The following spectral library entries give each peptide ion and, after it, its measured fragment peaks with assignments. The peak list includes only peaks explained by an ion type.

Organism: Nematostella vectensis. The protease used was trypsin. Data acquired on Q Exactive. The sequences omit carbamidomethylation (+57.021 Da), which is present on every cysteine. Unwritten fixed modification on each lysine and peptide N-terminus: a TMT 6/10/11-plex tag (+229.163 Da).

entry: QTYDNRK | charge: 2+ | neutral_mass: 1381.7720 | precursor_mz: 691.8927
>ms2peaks
112.09/0.04 Imm-R-17
230.17/1.00 cleaved tag
330.23/0.15 a1
358.23/0.32 b1
376.27/0.42 y1
459.27/0.12 b2
462.76/0.03 y5^2+
532.37/0.04 y2
622.34/0.06 b3
629.39/0.21 y3-17
646.42/0.86 y3
682.88/0.25 precursor-18^2+
737.36/0.84 b4
744.42/0.05 y4-17
761.44/0.04 y4
851.41/0.04 b5
924.50/0.06 y5
1007.50/0.13 b6
Chance of being right: 99%

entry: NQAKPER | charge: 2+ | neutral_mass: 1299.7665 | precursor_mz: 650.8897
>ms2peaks
112.09/0.16 Imm-R-17
175.12/1.00 y1
230.17/0.82 cleaved tag
316.22/0.09 a1
344.21/0.27 b1
379.74/0.04 y4^2+
384.19/0.07 y3-17
401.21/0.36 y3
415.26/0.03 y5^2+
444.28/0.08 a2
450.79/0.32 b4^2+
472.27/0.19 b2
479.29/0.07 y6^2+
543.31/0.12 b3
641.88/0.15 precursor-18^2+
741.44/0.03 y4-17
758.47/0.09 y4
812.48/0.05 y5-17
829.51/0.17 y5
872.57/0.08 a4
900.56/0.23 b4
940.54/0.06 y6-17
957.57/0.14 y6
1098.66/0.10 a6
1126.66/0.26 b6
Chance of being right: 85%

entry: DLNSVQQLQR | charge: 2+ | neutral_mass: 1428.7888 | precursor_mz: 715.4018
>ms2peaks
101.07/0.40 Imm-Q
112.09/0.13 Imm-R-17
157.11/0.04 y1-18
158.09/0.14 y1-17
175.12/1.00 y1
214.15/0.03 internal-QL-28
228.13/0.06 internal-LN
230.17/0.57 cleaved tag
242.15/0.12 internal-QL
257.12/0.16 internal-QQ
303.18/0.12 y2
315.17/0.03 internal-LNS
345.20/0.83 b1
399.23/0.10 y3-17
416.26/0.10 y3
430.28/0.15 a2
458.28/0.18 b2
527.29/0.05 y4-17
544.32/0.13 y4
572.32/0.32 b3
631.36/0.11 a4
641.34/0.14 b4-18
655.35/0.06 y5-17
659.35/0.55 b4
672.37/0.14 y5
706.39/0.18 precursor-18^2+
730.43/0.18 a5
740.41/0.15 b5-18
741.39/0.03 b5-17
758.42/0.60 b5
771.44/0.13 y6
858.48/0.28 y7
868.47/0.04 b6-18
886.48/0.47 b6
955.49/0.08 y8-17
972.52/0.32 y8
986.55/0.08 a7
996.53/0.03 b7-18
997.51/0.05 b7-17
1014.54/0.38 b7
1085.60/0.76 y9
1110.60/0.03 b8-17
1127.62/0.16 b8
Chance of being right: 99%